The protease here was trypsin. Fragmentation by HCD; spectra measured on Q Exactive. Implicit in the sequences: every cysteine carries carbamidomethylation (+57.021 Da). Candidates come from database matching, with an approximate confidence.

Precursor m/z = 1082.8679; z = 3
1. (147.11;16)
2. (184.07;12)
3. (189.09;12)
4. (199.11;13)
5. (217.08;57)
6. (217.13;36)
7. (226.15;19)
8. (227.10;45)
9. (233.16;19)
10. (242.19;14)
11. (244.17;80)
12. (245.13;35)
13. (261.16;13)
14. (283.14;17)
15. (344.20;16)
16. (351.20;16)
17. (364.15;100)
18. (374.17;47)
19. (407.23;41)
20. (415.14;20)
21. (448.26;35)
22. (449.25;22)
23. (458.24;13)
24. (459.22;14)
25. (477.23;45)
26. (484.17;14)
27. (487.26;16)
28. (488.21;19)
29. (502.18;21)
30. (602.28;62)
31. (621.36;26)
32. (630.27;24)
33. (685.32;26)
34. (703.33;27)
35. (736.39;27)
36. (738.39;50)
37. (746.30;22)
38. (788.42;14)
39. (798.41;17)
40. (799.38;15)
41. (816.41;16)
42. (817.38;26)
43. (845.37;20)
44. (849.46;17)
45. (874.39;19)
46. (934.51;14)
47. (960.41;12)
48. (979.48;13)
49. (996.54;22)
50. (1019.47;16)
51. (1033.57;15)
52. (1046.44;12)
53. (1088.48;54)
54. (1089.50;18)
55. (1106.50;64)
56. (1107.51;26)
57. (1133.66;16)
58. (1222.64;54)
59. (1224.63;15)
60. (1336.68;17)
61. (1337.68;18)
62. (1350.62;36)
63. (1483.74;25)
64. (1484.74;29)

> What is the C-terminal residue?
Lysine, i.e. K.

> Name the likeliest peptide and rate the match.
- SEFLKPSDDSPFVNSIFNPEFIDTLYPK: 99%

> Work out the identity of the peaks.
y1 (147.11); a2 (189.09); internal PE-CO (199.11); b2 (217.08); internal PF-CO (217.13); y2-H2O (226.15); internal PE (227.10); internal FL-CO (233.16); internal LK (242.19); y2 (244.17); internal PF (245.13); internal FL (261.16); internal PFV (344.20); b3 (364.15); internal PEF (374.17); y3 (407.23); internal PSDD (415.14); internal PFVN (458.24); b4-H2O (459.22); b4 (477.23); internal PEFI (487.26); internal FNPE (488.21); internal PSDDS (502.18); b11++ (602.28); y5 (621.36); internal PEFIDT (703.33); y6 (736.39); b15-NH3++ (817.38); y7 (849.46); y8 (996.54); b9 (1019.47); b10-H2O (1088.48); b10 (1106.50); y10 (1222.64); y11 (1336.68); y11 isotope (1337.68); b12 (1350.62); y12 (1483.74); y12 isotope (1484.74)

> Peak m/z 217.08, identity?
For m/z 217.08, the assignment is b2: the first 2 residues (SE), charge 1+.